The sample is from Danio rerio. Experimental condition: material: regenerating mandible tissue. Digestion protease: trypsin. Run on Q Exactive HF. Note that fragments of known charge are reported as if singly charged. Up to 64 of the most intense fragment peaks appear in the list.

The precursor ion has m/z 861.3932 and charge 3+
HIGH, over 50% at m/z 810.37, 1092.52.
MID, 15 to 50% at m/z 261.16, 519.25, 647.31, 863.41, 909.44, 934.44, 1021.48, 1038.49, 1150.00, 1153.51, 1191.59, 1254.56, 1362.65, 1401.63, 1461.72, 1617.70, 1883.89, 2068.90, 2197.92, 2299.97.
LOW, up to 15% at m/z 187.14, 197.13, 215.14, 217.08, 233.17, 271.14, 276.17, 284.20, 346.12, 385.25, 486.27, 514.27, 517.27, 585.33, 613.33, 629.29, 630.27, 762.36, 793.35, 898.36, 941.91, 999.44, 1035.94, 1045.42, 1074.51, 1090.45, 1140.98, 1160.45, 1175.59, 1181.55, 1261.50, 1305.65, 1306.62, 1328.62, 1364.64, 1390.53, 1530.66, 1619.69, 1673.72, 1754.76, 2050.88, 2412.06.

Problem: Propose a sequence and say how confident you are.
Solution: GLLTEADAGHSEFTDEVYQNETR
Estimated probability: 99%

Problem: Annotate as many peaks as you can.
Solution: int LT-CO (187.14), int LT-H2O (197.13), int LT (215.14), int SE (217.08), y2 (276.17), b3 (284.20), int TDE (346.12), b4 (385.25), y4 (519.25), y5-H2O (629.29), y5 (647.31), y6-NH3 (793.35), y6 (810.37), y7 (909.44), y16^2+ (941.91), y17^2+ (999.44), y8 (1038.49), y20-H2O^2+ (1140.98), y20^2+ (1150.00), y9 (1153.51), b12 (1181.55), y10 (1254.56), b13 (1328.62), y11 (1401.63), y12 (1530.66), y13 (1617.70), b16 (1673.72), y14 (1754.76), y18-H2O (2050.88), y18 (2068.90), y19 (2197.92), y21 (2412.06)

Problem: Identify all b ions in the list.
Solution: b3, b4, b12, b13 and b16.

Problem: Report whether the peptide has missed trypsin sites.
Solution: Zero missed sites.

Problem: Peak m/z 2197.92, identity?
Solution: Peak m/z 2197.92 -> y19: the last 19 residues (EADAGHSEFTDEVYQNETR), charge 1+.

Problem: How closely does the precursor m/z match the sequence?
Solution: The calculated m/z equals 861.3929; accordingly, the error equals +0.4 ppm.